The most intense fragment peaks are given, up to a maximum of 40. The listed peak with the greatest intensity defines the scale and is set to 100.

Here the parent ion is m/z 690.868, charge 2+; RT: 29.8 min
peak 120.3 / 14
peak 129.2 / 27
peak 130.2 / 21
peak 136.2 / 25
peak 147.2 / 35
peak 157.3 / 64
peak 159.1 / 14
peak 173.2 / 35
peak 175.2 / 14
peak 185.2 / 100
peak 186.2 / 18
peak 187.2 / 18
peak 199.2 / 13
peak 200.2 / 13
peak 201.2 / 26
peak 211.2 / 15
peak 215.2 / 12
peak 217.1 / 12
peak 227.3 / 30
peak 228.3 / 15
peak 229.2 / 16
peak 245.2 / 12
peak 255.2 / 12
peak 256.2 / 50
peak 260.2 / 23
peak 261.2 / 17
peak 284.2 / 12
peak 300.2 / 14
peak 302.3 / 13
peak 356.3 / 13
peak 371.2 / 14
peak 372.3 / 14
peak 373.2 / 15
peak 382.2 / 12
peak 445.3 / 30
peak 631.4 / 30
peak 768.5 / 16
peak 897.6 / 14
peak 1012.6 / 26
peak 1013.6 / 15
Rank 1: LAALDEHWGQLK - 99%
Calculated mass: 1379.7197 Da | Intensity explained: 50% | Cleavages seen: 9 of 11 | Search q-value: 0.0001 | Order taken from the database: L1-A2, G9-Q10
Fragment matches: 129.2 y1-H2O, 147.2 y1, 157.3 a2, 159.1 imm W, 185.2 b2, 256.2 b3, 260.2 y2, 445.3 y4, 631.4 y5, 768.5 y6, 897.6 y7, 1012.6 y8, 1013.6 y8 M+1

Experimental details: Species of origin: Apis mellifera. Conditions of this sample: material: hemocytes; extract: cell-surface tryptic shaving peptides. Digestion protease: trypsin. Note that the data were acquired on Orbitrap Exploris 240 with HCD fragmentation. Fragments were measured at unit resolution, so match them within 0.5 m/z.